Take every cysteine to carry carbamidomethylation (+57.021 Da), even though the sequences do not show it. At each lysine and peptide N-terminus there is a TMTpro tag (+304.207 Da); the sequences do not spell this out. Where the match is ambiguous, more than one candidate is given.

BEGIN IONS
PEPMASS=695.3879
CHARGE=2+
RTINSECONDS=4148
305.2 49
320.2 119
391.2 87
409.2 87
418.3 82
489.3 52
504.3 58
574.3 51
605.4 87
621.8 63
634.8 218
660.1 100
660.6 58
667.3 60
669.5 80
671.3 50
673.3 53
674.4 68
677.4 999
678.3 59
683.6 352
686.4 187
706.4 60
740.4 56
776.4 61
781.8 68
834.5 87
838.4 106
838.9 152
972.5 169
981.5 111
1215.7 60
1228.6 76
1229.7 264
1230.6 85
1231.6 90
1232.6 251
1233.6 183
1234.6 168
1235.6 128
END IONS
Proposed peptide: LAVYTEYAR (prob. 0.90)
Molecular formula: C58[13C]7H101N13[15N]2O18
Bond coverage: 5 of 8
Order taken from the database: V3-Y4, T5-E6, Y7-A8
Fragment matches:
320.2,y5++
391.2,y3-H2O
409.2,y3
418.3,b1
489.3,b2
686.4,prec-H2O++
834.5,b5-H2O
972.5,y8
981.5,b6
1215.7,b8

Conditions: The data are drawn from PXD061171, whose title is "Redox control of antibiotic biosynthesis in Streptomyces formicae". Material from Streptomyces formicae was analysed. The sample: material: whole-cell biomass; medium: SFM agar; time: 5 days growth. Digested with trypsin. Mass spectrometer: Orbitrap Eclipse. Fragmentation method: CID. Fragment masses are of low resolution, good to about 0.5 m/z.